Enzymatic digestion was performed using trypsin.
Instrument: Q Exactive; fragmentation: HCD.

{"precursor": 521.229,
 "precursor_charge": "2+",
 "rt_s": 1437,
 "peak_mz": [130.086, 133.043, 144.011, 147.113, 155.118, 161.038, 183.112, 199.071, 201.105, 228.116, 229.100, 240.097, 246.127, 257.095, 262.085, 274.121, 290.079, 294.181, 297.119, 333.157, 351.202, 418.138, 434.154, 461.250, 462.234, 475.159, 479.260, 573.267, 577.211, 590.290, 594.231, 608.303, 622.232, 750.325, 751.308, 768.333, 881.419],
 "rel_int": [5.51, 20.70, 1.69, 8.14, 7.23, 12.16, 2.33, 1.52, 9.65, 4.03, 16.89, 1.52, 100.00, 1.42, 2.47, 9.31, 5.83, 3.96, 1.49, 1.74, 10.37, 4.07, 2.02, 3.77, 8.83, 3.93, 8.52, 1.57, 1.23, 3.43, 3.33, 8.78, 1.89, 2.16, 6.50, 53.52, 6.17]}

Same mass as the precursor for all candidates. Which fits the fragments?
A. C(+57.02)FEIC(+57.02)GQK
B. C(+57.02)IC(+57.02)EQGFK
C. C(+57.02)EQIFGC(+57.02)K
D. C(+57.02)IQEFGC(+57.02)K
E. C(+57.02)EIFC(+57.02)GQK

B fits best. Ion types: b and y; matched: 2 for A, 9 for B, 4 for C, 4 for D and 3 for E.

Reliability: near certain
Peak labels: y1-NH3 = 130.086; a1 = 133.043; y1 = 147.113; a2 = 246.127; int C(+57.02)E-CO = 262.085; b2 = 274.121; int C(+57.02)E = 290.079; y2 = 294.181; int QGF = 333.157; y3 = 351.202; int C(+57.02)EQ = 418.138; b3 = 434.154; y4-H2O = 461.250; y4-NH3 = 462.234; int C(+57.02)EQG = 475.159; y4 = 479.260; y5-H2O = 590.290; y5 = 608.303; y6-H2O = 750.325; y6-NH3 = 751.308; y6 = 768.333; y7 = 881.419